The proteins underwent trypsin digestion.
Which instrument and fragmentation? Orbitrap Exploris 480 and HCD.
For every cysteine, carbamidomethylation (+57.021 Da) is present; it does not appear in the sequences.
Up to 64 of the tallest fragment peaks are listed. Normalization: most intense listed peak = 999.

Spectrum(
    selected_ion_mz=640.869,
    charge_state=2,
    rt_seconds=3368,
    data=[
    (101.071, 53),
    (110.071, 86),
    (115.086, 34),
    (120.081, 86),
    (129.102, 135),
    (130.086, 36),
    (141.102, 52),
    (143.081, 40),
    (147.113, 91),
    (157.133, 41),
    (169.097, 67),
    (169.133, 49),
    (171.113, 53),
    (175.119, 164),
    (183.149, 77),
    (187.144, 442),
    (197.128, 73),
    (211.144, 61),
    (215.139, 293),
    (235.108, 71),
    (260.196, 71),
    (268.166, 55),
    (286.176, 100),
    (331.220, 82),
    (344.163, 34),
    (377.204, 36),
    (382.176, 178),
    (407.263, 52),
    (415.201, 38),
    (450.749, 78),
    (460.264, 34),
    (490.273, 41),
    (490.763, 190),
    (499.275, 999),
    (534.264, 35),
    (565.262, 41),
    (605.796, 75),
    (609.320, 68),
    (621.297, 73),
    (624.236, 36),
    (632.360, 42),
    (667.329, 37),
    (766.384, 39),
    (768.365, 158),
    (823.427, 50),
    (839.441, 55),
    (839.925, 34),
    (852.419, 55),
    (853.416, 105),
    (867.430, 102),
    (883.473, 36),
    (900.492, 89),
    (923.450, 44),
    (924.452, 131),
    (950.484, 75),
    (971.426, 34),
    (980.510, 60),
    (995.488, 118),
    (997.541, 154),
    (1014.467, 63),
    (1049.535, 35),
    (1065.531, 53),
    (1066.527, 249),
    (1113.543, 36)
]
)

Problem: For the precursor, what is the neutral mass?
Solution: Using (m/z − 1.00728) × 2, the mass is 1279.723 Da.

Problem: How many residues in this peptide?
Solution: Residue count: 11.

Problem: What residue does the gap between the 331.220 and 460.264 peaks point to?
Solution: Gap: 129.044 | Match: glutamate (E) | Residue mass: 129.043

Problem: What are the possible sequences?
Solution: IGIPPLTEERR [95%]

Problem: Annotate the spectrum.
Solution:
171.113 → b2
175.119 → y1
331.220 → y2
450.749 → y7^2
460.264 → y3
490.273 → y8-18^2
490.763 → y8-17^2
499.275 → y8^2
632.360 → p-17^2
667.329 → internal-PPLTEE
900.492 → y7
980.510 → y8-17
997.541 → y8
Likely co-fragmented peptide: APVM[Oxidation]VFSGTNSR, charge 2, m/z 641.32; its peaks: b2 169.097, b3 268.166, b4 415.201, y5 534.264, y6 621.297, y7 768.365, y8 867.430, y9 1014.467